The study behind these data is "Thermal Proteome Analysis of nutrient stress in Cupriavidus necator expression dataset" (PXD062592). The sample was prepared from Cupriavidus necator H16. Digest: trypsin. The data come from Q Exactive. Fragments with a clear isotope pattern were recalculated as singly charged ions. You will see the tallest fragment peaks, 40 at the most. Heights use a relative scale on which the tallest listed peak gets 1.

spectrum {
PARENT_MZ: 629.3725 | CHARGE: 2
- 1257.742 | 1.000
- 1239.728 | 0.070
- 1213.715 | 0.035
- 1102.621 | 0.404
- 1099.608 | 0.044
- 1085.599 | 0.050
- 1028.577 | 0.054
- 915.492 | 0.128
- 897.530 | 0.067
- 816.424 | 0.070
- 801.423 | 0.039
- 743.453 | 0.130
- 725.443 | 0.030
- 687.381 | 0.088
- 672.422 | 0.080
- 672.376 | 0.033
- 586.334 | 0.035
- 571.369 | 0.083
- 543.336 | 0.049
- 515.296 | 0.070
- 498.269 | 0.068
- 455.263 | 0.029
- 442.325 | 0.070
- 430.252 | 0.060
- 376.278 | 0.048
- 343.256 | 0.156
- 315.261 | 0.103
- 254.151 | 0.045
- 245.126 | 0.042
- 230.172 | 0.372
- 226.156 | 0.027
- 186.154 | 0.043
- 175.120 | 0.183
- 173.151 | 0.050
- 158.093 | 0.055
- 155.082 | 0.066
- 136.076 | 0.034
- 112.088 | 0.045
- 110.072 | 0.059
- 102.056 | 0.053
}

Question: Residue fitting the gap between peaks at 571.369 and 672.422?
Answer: The step is 101.053; threonine (T) has residue mass 101.048 and matches it.

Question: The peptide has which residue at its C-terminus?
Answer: Arginine, written R.

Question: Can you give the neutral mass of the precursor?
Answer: 1256.730 Da, calculated as (m/z − 1.00728) × 2.

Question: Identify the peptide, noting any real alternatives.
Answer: (+229.16)-LVETAPGVSR (confidence 99%)

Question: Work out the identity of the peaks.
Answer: precursor at 1257.74 | intact tag at 230.17 | y1 at 175.12 | b1 at 343.26 | b5 at 743.45 | y9 at 915.49 | a1 at 315.26 | y7 at 687.38 | b3 at 571.37 | b4 at 672.42 | y8 at 816.42 | y5 at 515.30 | b2 at 442.33 | y5-NH3 at 498.27 | b7 at 897.53 | y1-NH3 at 158.09 | immonium E at 102.06 | PGV internal at 254.15 | immonium R-NH3 at 112.09 | y2-NH3 at 245.13 | y6 at 586.33 | b5-H2O at 725.44

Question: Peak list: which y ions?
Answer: y1, y5, y6, y7, y8 and y9.

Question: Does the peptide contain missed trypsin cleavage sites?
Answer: No missed cleavages.

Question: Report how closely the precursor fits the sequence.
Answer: m/z calculated: 629.3718. Resulting error: +1.0 ppm.